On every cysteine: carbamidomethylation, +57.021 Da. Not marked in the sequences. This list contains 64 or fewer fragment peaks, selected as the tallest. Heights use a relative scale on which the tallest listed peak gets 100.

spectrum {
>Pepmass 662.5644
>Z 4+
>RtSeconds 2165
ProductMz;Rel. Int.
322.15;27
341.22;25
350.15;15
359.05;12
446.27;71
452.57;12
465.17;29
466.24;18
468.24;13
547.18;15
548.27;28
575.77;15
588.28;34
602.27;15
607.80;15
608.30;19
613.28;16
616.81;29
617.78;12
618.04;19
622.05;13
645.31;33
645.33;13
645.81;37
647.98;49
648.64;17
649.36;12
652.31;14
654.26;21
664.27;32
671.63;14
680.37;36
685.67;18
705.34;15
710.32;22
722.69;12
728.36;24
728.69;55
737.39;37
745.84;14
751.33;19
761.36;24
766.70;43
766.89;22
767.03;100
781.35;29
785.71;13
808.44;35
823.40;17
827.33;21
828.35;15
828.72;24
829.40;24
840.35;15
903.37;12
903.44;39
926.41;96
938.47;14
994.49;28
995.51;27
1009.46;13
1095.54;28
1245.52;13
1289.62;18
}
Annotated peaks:
ion	m/z
y4	446.27
y6 +PH	680.37
y7 +G	737.39
y8 +A	808.44
y10 +GE	994.49
y11 +T	1095.54
y11^2+	548.27
y12^2+ +H	616.81
y13 +G	1289.62
y13^2+	645.33
y14^3+ +L	468.24
y18^3+	647.98
y19^3+ +L	685.67
y21^3+ +AG	728.36
y22^3+ +D	766.70
y23^3+ +W	828.72
b2 +YW	350.15
b3 +D	465.17
b10	1245.52
y12-H2O^2+	607.80
y12-NH3^2+	608.30
a2	322.15
y21^3+ 13C	728.69
y22^3+ 13C	767.03
Likeliest peptide: YWDAGLHCLELGHTGEAGPHATVR
ID confidence: 99%
Modifications: only the fixed ones; Theoretical neutral mass: 2646.2398 Da; Intensity explained: 47%; Backbone bonds with an ion: 14 of 23; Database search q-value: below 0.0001; Precursor neutral mass: 2646.228 Da; Order not shown by the fragments: A4-G5, H7-E10, G15-E16, P19-H20, A21-R24

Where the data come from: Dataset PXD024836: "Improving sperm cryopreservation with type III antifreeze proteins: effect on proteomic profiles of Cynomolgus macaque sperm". Recorded for this sample: organism: Macaca fascicularis; material: sperm. Protease used: trypsin. Measured on timsTOF Pro.